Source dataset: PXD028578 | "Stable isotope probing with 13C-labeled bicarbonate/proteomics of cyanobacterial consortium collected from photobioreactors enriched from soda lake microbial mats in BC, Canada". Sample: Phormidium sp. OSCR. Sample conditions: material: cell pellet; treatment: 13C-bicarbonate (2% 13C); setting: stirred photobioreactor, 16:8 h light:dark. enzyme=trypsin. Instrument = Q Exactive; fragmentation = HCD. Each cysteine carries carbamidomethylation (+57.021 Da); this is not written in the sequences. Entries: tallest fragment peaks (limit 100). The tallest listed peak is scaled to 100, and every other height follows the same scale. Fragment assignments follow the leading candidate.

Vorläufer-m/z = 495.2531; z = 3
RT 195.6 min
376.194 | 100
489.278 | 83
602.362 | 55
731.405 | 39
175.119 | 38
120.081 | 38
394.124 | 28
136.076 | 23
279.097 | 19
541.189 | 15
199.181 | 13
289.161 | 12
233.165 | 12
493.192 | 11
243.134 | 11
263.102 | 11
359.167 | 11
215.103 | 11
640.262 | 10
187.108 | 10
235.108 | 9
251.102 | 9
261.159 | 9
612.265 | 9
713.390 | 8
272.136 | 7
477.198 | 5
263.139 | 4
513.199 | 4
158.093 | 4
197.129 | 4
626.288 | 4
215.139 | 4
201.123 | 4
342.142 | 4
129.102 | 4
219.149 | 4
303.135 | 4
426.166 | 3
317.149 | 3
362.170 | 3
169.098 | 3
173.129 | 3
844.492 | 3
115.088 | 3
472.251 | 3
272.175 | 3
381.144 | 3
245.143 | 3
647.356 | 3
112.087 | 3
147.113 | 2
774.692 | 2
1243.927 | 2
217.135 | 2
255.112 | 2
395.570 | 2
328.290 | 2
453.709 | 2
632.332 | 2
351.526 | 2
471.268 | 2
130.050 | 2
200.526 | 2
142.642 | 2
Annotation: 175.119 = y1 +R, 289.161 = y2 +N, 376.194 = y3 +S, 489.278 = y4 +I, 245.143 = y4++, 602.362 = y5 +L, 731.405 = y6 +E, 844.492 = y7 +I, 215.103 = b2 +VD, 493.192 = b4 +YD, 640.262 = b5 +F, 158.093 = y1-NH3, 272.136 = y2-NH3, 359.167 = y3-NH3, 471.268 = y4-H2O, 472.251 = y4-NH3, 713.390 = y6-H2O, 187.108 = a2, 612.265 = a5, 173.129 = internal IS-CO, 201.123 = internal IS, 215.139 = internal IE-CO, 233.165 = internal FI-CO, 235.108 = internal DF-CO, 243.134 = internal IE, 251.102 = internal DY-CO, 261.159 = internal FI, 263.102 = internal DF, 279.097 = internal DY, 394.124 = internal DYD, 426.166 = internal YDF, 541.189 = internal DYDF, 112.087 = R-NH3 immonium, 120.081 = F immonium, 136.076 = Y immonium
Best candidate: VDYDFIELISNR [near certain, 99%]
PTMs: none; Formula: C67H102N16O22; Calculated mass: 1482.7355 Da; Mass error: +1.4 ppm; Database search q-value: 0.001; Observed mass: 1482.737 Da; Residues the ladder does not order: V1-D2, Y3-D4